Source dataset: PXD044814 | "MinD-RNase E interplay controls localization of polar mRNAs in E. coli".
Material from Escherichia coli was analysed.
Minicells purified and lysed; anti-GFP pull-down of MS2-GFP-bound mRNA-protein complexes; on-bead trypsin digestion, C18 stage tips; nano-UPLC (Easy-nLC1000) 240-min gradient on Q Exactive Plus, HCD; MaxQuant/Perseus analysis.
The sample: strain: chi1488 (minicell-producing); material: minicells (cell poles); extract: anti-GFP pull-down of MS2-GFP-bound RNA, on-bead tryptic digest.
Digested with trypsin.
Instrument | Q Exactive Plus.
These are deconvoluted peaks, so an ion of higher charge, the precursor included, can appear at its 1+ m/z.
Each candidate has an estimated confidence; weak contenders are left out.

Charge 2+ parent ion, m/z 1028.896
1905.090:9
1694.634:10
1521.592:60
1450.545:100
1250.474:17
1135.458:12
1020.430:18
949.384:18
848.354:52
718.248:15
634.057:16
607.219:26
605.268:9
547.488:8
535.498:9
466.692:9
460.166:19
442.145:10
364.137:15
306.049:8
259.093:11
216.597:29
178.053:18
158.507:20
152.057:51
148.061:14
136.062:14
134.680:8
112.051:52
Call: RDDFANETADDAEAGDSEE - 99%
PTMs: none
Molecular formula: C80H117N23O41
Bonds covered: 10 of 18
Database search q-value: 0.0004
Protein's organism: Escherichia coli
Precursor neutral mass: 2055.777 Da
Order not shown by the fragments: R1-A5, N6-E7, A12-E13, G15-D16, S17-E18
Peak labels: {"y1": 148.061, "y3": 364.137, "y6": 607.219, "b5": 605.268, "b7": 848.354, "b8": 949.384, "b9": 1020.430, "b10": 1135.458, "b11": 1250.474, "b13": 1450.545, "b14": 1521.592, "y2-H2O": 259.093, "y7-H2O": 718.248}